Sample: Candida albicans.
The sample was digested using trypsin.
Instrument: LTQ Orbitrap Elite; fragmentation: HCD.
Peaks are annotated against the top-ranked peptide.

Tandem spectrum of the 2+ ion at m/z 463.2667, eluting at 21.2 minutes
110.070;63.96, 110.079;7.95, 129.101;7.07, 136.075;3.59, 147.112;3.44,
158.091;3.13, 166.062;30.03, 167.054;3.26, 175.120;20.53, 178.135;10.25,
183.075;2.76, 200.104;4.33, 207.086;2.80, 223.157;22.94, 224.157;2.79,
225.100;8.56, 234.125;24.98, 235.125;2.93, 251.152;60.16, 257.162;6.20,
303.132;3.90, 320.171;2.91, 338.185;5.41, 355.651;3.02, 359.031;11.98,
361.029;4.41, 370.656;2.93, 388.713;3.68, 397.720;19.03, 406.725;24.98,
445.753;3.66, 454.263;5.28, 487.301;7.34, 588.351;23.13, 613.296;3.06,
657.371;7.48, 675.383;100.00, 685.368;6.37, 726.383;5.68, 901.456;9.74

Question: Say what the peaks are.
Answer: Imm-H = 110.07, y1-NH3 = 158.09, y1 = 175.12, a2 = 223.16, internal HS = 225.10, b2 = 251.15, y2-NH3 = 257.16, internal STGG = 303.13, b3-H2O = 320.17, b3 = 338.19, y8-H2O++ = 397.72, y8++ = 406.73, prec-H2O++ = 454.26, y5 = 487.30, y6 = 588.35, y7-H2O = 657.37, y7 = 675.38

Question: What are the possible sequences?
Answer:
* LHSTGGVVR (99%)